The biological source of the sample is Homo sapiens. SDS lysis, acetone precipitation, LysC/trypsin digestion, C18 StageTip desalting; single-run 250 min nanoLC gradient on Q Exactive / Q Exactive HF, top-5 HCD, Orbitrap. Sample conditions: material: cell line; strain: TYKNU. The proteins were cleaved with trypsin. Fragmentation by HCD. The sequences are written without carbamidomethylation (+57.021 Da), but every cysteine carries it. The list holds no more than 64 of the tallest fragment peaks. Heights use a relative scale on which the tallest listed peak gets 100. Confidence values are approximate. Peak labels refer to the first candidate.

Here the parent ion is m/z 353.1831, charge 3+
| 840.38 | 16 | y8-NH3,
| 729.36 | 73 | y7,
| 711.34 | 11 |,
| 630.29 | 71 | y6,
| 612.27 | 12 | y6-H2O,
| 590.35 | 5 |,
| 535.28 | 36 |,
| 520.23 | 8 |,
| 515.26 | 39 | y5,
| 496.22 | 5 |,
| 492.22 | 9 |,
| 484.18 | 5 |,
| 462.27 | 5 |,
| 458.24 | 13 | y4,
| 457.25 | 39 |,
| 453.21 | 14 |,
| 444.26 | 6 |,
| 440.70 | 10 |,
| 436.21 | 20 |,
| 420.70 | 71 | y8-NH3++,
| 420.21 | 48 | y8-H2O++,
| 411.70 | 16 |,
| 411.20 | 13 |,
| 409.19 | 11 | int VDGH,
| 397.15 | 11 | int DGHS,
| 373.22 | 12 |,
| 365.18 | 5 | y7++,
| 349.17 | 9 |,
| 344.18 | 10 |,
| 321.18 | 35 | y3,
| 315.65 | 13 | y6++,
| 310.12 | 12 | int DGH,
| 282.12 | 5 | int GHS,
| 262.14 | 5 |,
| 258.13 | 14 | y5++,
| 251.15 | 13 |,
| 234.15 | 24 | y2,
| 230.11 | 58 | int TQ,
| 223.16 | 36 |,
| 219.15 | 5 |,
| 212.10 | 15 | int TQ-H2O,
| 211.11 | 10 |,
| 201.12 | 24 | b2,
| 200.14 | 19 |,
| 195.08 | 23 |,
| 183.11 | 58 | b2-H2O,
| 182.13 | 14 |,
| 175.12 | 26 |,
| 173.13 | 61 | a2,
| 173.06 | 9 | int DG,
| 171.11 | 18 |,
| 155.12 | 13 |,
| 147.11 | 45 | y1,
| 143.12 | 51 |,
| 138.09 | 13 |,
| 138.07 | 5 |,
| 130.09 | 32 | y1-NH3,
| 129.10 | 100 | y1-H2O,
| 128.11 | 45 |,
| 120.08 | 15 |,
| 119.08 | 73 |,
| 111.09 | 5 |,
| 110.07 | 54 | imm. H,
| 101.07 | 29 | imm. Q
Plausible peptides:
- VTQVDGHSSK [almost certain, 99%]
Chemical formula: C43H72N14O17
Matched intensity: 61%
Bonds covered: 8 of 9
Observed mass: 1056.527 Da